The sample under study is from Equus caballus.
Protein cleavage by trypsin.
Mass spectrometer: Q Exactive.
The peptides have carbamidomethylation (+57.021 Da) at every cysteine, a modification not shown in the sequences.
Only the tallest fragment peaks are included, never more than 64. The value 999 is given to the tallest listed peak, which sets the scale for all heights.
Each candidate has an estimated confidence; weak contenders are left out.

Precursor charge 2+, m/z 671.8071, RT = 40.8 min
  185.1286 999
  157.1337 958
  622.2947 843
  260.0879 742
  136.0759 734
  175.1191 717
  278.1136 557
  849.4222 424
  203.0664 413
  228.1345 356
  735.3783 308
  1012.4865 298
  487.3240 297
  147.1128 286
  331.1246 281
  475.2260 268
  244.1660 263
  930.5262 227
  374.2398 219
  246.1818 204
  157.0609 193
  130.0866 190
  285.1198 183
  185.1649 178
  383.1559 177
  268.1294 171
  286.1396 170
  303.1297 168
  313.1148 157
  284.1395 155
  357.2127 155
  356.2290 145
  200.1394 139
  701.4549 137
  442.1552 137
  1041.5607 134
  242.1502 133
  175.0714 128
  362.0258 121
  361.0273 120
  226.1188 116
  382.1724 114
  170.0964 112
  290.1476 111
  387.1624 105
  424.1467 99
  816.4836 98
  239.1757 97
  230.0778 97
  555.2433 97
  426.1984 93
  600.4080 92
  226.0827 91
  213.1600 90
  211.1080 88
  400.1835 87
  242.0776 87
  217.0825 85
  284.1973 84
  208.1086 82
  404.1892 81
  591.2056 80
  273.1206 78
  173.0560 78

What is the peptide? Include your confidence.
1. SDGAYNIFANDR (confidence 99%)

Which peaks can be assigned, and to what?
| m/z | ion |
|---|---|
| 136.08 | imm(Y) |
| 175.07 | a2 |
| 175.12 | y1 |
| 203.07 | b2 |
| 242.08 | b3-H2O |
| 260.09 | b3 |
| 273.12 | y2-NH3 |
| 290.15 | y2 |
| 303.13 | a4 |
| 313.11 | b4-H2O |
| 331.12 | b4 |
| 387.16 | y3-NH3 |
| 404.19 | y3 |
| 475.23 | y4 |
| 591.21 | b6-NH3 |
| 622.29 | y5 |
| 735.38 | y6 |
| 849.42 | y7 |
| 1012.49 | y8 |
Probable co-eluting peptide: ALVQNDTLLQVK, 2+, precursor 671.39. Ions: y1 147.11, b2 185.13, y2 246.18, b3 284.20, y3 374.24, y4 487.32, y5 600.41, y6 701.45, y7 816.48, y8 930.53